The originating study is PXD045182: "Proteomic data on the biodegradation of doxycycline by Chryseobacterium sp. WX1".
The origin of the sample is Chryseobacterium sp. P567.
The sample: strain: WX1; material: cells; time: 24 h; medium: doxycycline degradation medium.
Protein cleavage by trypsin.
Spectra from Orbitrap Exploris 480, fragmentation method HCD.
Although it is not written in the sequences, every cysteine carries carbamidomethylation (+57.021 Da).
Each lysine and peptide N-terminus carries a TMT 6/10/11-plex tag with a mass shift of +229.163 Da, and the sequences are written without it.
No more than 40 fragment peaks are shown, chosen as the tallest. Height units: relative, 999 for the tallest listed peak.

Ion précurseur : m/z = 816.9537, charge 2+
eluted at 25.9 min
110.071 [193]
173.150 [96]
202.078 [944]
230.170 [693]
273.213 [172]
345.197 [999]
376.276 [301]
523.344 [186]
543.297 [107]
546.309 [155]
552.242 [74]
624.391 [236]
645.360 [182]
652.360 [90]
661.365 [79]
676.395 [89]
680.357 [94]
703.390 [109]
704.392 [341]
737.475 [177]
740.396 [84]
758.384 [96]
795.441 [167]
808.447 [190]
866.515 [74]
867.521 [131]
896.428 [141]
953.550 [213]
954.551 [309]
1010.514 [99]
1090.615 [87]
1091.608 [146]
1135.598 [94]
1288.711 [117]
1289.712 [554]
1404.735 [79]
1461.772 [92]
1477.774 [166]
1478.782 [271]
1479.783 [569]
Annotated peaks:
mz,ion
376.28,y1 +K
523.34,y2 +F
624.39,y3 +T
737.48,y4 +I
866.52,y5 +E
953.55,y6 +S
1090.62,y7 +H
1288.71,y9 +PT
345.20,b1 +D
543.30,b3 +PT
680.36,b4 +H
896.43,b6 +SE
652.36,a4
808.45,parent-17(2+)
552.24,int PTHSE
110.07,H immonium
230.17,whole tag
Interpretation: DPTHSEITFK
Est. probability: 99%
Modifications: only the fixed ones | Chemical formula: C68[13C]8H119N15[15N]2O22 | Cleavages seen: 8 of 9 | Specificity: one end was not made by the enzyme